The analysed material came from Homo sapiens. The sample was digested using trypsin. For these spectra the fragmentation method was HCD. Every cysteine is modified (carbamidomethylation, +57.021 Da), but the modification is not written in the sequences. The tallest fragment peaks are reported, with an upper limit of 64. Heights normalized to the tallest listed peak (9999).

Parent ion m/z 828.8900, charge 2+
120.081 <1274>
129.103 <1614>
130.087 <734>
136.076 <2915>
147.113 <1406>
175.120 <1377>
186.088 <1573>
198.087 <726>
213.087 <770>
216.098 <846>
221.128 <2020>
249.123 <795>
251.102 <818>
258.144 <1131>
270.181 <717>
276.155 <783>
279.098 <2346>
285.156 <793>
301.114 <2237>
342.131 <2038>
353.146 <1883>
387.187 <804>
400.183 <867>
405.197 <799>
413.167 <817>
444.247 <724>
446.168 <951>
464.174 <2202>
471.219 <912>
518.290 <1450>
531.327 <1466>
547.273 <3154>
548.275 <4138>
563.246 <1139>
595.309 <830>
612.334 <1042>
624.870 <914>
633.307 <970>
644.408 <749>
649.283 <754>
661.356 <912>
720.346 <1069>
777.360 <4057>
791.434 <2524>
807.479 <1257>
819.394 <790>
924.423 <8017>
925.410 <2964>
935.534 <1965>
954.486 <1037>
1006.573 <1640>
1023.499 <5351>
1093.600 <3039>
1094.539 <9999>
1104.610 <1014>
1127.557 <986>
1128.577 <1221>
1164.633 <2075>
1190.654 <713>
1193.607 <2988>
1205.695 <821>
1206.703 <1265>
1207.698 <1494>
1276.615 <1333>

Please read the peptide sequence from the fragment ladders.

The precursor sits at m/z 828.8900 with charge 2+, so the neutral mass is 1655.765 Da.

y series (read from the C-terminus; start 19.018, water plus a proton):
y1 147.113: +128.095 = K
y2 276.155: +129.042 = E
y3 405.197: +129.042 = tentatively E
y4 518.290: +113.093 = L/I
y5 633.307: +115.017 = D
y6 720.346: +87.039 = S
y7 777.360: +57.014 = G
y8 924.423: +147.063 = F
y9 1023.499: +99.076 = V
y10 1094.539: +71.040 = A
y11 1193.607: +99.068 = V
Intact peptide (MH+) less the final y ion: 463.17 = residues not identified by this step

The b series is read from the N-terminus and starts from a proton (1.007):
b2 279.098: +278.091 = a gap consistent with D + Y, or F + M, or M + M(+15.99)
b4 464.174: +185.076 = a gap consistent with A + N, or G + Q
b5 563.246: +99.072 = V

What the steps support is {278.091}{185.076}VAVFGSDL{129.042}EK; they leave the rest open. I and L are not distinguished.

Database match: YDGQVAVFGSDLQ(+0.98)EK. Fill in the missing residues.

278.091 = YD (calculated 278.090)
185.076 = GQ (calculated 185.080)
129.042 = Q(+0.98) (calculated 129.043)
The peptide's calculated mass is 1655.768 Da.

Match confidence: 99%
Assignments:
1094.539: y10
924.423: y8
1023.499: y9
777.360: y7
1193.607: y11
136.076: imm Y
279.098: b2
301.114: DGQ internal
464.174: b4
129.103: y1-H2O
186.088: GQ internal
518.290: y4
147.113: y1
120.081: imm F
563.246: b5
258.144: y2-H2O
720.346: y6
633.307: y5
446.168: b4-H2O
400.183: DGQV internal
251.102: a2
387.187: y3-H2O
405.197: y3
285.156: GQV internal
276.155: y2
130.087: y1-NH3
270.181: VAV internal